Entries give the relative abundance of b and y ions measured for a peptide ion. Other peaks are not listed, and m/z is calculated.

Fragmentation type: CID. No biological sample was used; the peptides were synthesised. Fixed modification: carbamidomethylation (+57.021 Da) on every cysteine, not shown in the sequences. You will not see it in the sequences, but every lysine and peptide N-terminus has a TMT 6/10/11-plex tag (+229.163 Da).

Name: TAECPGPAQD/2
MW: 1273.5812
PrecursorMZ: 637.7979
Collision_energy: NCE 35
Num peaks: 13
262.1034 8 y2
402.2550 2 b2
430.1932 13 y4
487.2147 2 y5
531.2976 26 b3
584.2675 68 y6
691.3282 100 b4
744.2981 19 y7
788.3810 2 b5
845.4025 24 b6
873.3407 2 y8
944.3778 1 y9
1013.4924 19 b8

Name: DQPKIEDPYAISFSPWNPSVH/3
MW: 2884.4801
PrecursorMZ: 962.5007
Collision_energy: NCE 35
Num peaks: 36
345.1971 4 b1
439.2299 5 y4
464.2868 1 b4(2+)
473.2557 2 b2
520.8289 1 b5(2+)
553.2729 2 y5
585.3502 6 b6(2+)
642.8636 100 b7(2+)
772.9217 4 b9(2+)
801.3910 1 y14(2+)
808.4402 11 b10(2+)
836.4050 7 y7
864.9822 37 b11(2+)
908.4983 8 b12(2+)
923.4370 5 y8
927.5664 2 b4
982.0325 3 b13(2+)
1025.5485 25 b14(2+)
1040.6505 1 b5
1070.5054 2 y9
1074.0748 1 b15(2+)
1157.5375 14 y10
1158.5967 8 y18(2+)
1167.1145 8 b16(2+)
1169.6930 2 b6
1207.1232 2 y19(2+)
1224.1360 28 b17(2+)
1270.6215 4 y11
1271.1525 4 y20(2+)
1272.6624 4 b18(2+)
1284.7200 9 b7
1316.1783 3 b19(2+)
1341.6586 1 y12
1365.7126 23 b20(2+)
1601.7747 16 y14
1728.9573 3 b11

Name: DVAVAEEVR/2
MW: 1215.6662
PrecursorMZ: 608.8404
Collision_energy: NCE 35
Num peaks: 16
175.1190 5 y1
274.1874 73 y2
345.1971 24 b1
403.2299 20 y3
444.2656 14 b2
515.3027 25 b3
532.2725 2 y4
603.3097 5 y5
614.3711 22 b4
685.4082 24 b5
702.3781 8 y6
773.4152 18 y7
814.4508 42 b6
872.4836 22 y8
943.4934 100 b7
1042.5618 14 b8

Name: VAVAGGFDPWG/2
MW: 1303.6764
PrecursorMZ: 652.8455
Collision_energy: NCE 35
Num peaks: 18
262.1186 6 y2
329.2386 4 b1
359.1714 54 y3
400.2757 5 b2
474.1983 25 y4
499.3441 16 b3
570.3813 23 b4
621.2667 14 y5
627.4027 7 b5
678.2882 2 y6
684.4242 4 b6
735.3097 16 y7
806.3468 15 y8
831.4926 31 b7
905.4152 3 y9
946.5195 100 b8
976.4523 5 y10
1043.5723 6 b9

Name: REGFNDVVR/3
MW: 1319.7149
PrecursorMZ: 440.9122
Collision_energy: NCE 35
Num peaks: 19
175.1190 13 y1
193.6393 2 b1(2+)
244.6450 3 y4(2+)
258.1606 3 b2(2+)
274.1874 6 y2
360.2055 2 b4(2+)
373.2558 31 y3
375.2007 1 y6(2+)
386.2713 1 b1
403.7114 2 y7(2+)
417.2270 18 b5(2+)
474.7405 100 b6(2+)
488.2827 14 y4
515.3139 2 b2
524.2747 41 b7(2+)
573.8089 38 b8(2+)
602.3256 8 y5
806.4155 2 y7
1047.5421 1 b7

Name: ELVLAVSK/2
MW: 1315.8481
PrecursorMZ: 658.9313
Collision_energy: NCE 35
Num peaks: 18
317.2103 2 y4(2+)
359.2128 52 b1
373.7523 1 y5(2+)
376.2757 38 y1
423.2865 2 y6(2+)
463.3078 41 y2
472.2969 65 b2
479.8286 3 y7(2+)
562.3762 28 y3
571.3653 100 b3
633.4133 85 y4
684.4493 90 b4
746.4974 97 y5
755.4865 27 b5
845.5658 65 y6
854.5549 35 b6
941.5869 17 b7
958.6498 45 y7

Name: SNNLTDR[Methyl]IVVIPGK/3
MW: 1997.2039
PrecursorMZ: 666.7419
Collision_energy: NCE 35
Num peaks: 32
265.6786 6 y3(2+)
317.2022 2 b1
322.2206 1 y4(2+)
376.2757 15 y1
431.2452 2 b2
433.2972 7 y2
477.8311 1 y7(2+)
522.7854 18 b7(2+)
530.3500 100 y3
545.2881 7 b3
562.8895 58 y8(2+)
579.3275 8 b8(2+)
620.4030 14 y9(2+)
628.8616 15 b9(2+)
643.4340 20 y4
658.3721 10 b4
670.9268 2 y10(2+)
678.3959 38 b10(2+)
727.4688 7 y11(2+)
734.9379 51 b11(2+)
742.5024 12 y5
759.4199 6 b5
783.4643 2 b12(2+)
784.4903 6 y12(2+)
811.9750 3 b13(2+)
841.5709 18 y6
874.4468 44 b6
954.6549 7 y7
1239.7986 1 y9
1256.7161 1 b9
1355.7844 3 b10
1468.8685 9 b11

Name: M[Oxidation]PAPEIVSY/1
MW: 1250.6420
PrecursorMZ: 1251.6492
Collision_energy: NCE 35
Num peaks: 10
377.2056 11 b1
474.2584 2 b2
481.2657 26 y4
545.2955 31 b3
707.3610 57 y6
771.3909 25 b5
875.4509 100 y8
884.4749 48 b6
983.5433 90 b7
1070.5753 37 b8

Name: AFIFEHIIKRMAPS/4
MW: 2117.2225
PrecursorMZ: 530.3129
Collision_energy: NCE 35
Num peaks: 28
203.1026 7 y2
274.1397 1 y3
301.2073 3 b1
344.5460 1 y7(3+)
405.1802 1 y4
427.9269 64 y9(3+)
448.2757 20 b2
459.7733 9 y6(2+)
470.9411 7 y10(3+)
487.7685 40 b6(2+)
516.3153 75 y7(2+)
519.9901 21 b9(3+)
544.3105 11 b7(2+)
557.6586 3 y12(3+)
561.2814 48 y5
572.0238 6 b10(3+)
572.8573 100 y8(2+)
600.8525 5 b8(2+)
606.6815 3 y13(3+)
615.7040 5 b11(3+)
639.3830 36 b12(3+)
641.3868 100 y9(2+)
671.7339 2 b13(3+)
705.9081 42 y10(2+)
708.4282 26 b4
779.4815 19 b9(2+)
835.9843 1 y12(2+)
837.4708 38 b5

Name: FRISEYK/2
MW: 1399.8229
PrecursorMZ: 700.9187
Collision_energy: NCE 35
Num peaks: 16
367.2315 3 b4(2+)
376.2757 31 y1
377.2386 14 b1
378.2105 3 y4(2+)
431.7528 3 b5(2+)
513.2845 20 b6(2+)
533.3397 28 b2
539.3391 100 y2
646.4238 10 b3
668.3817 28 y3
733.4558 11 b4
755.4137 35 y4
862.4984 81 b5
868.4977 56 y5
1024.5989 5 y6
1025.5618 18 b6

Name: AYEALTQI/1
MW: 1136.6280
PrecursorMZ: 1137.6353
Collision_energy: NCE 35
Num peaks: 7
464.2707 10 b2
593.3132 41 b3
664.3503 61 b4
777.4344 94 b5
837.4352 1 y7
878.4821 69 b6
1006.5406 100 b7